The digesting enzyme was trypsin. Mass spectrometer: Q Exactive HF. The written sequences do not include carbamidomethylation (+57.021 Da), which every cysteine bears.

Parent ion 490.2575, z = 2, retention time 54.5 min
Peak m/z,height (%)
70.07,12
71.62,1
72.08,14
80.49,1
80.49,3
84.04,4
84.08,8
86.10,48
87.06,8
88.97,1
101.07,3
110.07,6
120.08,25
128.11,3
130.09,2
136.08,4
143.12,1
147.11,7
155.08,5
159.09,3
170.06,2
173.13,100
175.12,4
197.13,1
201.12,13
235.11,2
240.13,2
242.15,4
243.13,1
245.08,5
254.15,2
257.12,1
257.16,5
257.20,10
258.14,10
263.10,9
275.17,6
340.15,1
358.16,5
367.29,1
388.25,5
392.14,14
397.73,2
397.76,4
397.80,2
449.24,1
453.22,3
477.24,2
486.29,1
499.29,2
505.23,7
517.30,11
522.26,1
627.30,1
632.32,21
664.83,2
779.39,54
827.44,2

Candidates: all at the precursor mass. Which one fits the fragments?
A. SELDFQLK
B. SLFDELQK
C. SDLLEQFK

Choice B (SLFDELQK).

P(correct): 99%
Identified fragments: 173.13 [a2]; 779.39 [y6]; 86.10 [imm(L/I)]; 120.08 [imm(F)]; 632.32 [y5]; 392.14 [int(FDE)]; 201.12 [b2]; 517.30 [y4]; 258.14 [y2-17]; 263.10 [int(FD)]; 84.08 [imm(K-17)]; 147.11 [y1]; 505.23 [int(LFDE)]; 275.17 [y2]; 388.25 [y3]; 257.16 [y2-18]; 358.16 [int(DEL)]; 245.08 [int(DE)]; 84.04 [imm(E-18)]; 242.15 [int(LQ)]; 101.07 [imm(Q)]; 499.29 [y4-18]; 235.11 [int(FD-28)]; 130.09 [y1-17]; 340.15 [int(DEL-18)]; 243.13 [int(EL)]